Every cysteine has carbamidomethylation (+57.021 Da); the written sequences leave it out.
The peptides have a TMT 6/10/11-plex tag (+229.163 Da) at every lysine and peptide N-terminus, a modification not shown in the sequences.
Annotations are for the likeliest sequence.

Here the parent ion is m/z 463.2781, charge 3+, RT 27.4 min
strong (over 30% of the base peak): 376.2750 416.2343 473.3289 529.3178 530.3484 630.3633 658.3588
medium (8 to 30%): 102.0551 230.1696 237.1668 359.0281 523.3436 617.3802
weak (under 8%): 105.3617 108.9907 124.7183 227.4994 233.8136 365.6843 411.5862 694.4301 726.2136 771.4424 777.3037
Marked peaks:
376.2750 → y1 +K
473.3289 → y2 +P
237.1668 → y2^2+
530.3484 → y3 +G
617.3802 → y4 +S
416.2343 → b2 +AD
529.3178 → b3 +I
658.3588 → b4 +E
771.4424 → b5 +I
630.3633 → a4
102.0551 → immonium E
230.1696 → intact tag
Candidate sequences: {"ADIEISGPK": 0.99}
Molecular formula: C56[13C]8H108N12[15N]2O19 | Monoisotopic mass: 1386.8124 Da | Error: +0.0 ppm | Share of listed intensity explained: 88% | Backbone bonds with an ion: 7 of 8 | From protein: Neuroblast differentiation-associated protein AHNAK (AHNAK, Q09666) | Protein positions: 4343-4351 | Taxon: Homo sapiens | Residues whose order the peaks leave open: A1-D2

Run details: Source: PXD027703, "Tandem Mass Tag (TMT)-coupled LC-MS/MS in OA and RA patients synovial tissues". Species sampled: Homo sapiens. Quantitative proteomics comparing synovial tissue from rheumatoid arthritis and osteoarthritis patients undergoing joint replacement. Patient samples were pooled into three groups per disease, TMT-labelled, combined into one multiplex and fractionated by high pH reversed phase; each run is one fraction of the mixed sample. Recorded for this sample: run type: fraction series; material: synovial tissue; mixed groups: rheumatoid arthritis pools and osteoarthritis pools; extract: high pH reversed-phase peptide fraction. Enzymatic digestion was performed using trypsin. The mass spectrometer used was Q Exactive, with HCD as the fragmentation method.